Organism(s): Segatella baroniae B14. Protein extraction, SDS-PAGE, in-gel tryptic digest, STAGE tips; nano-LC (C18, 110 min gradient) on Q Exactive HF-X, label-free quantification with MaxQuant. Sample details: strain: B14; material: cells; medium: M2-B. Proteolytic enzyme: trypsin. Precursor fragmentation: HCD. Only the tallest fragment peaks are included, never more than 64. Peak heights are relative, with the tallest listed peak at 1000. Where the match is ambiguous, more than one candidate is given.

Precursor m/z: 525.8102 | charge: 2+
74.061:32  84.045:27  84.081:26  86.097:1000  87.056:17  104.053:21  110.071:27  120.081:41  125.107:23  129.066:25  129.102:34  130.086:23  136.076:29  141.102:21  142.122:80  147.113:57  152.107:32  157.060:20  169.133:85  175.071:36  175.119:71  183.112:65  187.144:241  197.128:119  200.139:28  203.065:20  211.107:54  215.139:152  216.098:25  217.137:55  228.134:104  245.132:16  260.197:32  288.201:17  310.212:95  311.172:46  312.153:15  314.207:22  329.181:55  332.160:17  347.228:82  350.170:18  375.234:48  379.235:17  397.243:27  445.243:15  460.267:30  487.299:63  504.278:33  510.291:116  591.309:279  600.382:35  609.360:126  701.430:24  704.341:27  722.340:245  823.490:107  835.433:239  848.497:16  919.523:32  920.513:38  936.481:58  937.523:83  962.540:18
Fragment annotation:
y1 +K 147.11
y2 +L 260.20
y3 +S 347.23
y4 +Y 510.29
y5 +V 609.36
y7 +TL 823.49
b2 +IN 228.13
b3 +T 329.18
y1-H2O 129.10
y1-NH3 130.09
y8-H2O 919.52
y8-NH3 920.51
y8-H2O(2+) 460.27
b2-NH3 211.11
b3-H2O 311.17
b3-NH3 312.15
a2 200.14
internal-NT 216.10
internal-TLV 314.21
internal-VYS-H2O 332.16
internal-VYS 350.17
Imm-T 74.06
Imm-K-NH3 84.08
Imm-L/I 86.10
Imm-N 87.06
Imm-Y 136.08
Top candidate: INTLVYSLK
Chance of being right: 99%
PTMs: none
Error: -5.9 ppm
Intensity explained: 46%
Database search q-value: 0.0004
Source protein: Uncharacterized protein (PBR_2189, D8DWW1)
Residues: 431-439
Measured neutral mass: 1049.606 Da
Residues whose order the peaks leave open: I1-N2
Further peaks fit a co-eluting peptide: LTLMSESLR (2+, m/z 525.29): y1 175.12, b2 215.14, y2 288.20, y3 375.23, y4 504.28, y5 591.31, y7 835.43, y8 936.48